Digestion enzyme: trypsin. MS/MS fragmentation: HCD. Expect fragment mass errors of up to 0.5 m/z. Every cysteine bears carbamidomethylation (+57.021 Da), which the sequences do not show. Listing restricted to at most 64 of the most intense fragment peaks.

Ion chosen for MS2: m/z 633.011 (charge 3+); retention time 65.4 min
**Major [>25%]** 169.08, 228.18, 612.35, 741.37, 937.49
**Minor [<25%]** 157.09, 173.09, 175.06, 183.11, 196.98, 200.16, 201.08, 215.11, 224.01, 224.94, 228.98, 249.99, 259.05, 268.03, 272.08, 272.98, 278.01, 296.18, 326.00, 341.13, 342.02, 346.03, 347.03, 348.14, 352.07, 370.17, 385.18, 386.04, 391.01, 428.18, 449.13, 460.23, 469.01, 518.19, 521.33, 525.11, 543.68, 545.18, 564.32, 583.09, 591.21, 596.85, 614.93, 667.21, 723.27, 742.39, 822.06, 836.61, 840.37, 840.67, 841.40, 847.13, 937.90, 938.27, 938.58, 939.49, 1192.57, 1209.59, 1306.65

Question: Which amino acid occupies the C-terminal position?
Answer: R = arginine.

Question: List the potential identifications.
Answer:
1. LNYSLPSGQPVEVQLPR | confident

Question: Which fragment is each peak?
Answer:
937.49 y8
741.37 y6
612.35 y5
228.18 b2
742.39 y6 isotope
840.37 y7
272.08 y2
175.06 y1
591.21 b5
385.18 y3
391.01 b3
200.16 a2
1306.65 y12
157.09 y1-H2O
723.27 y6-H2O
1209.59 y11
1192.57 y11-NH3

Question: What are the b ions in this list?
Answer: b2, b3 and b5.

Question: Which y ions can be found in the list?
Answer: y1, y2, y3, y5, y6, y7, y8, y11 and y12.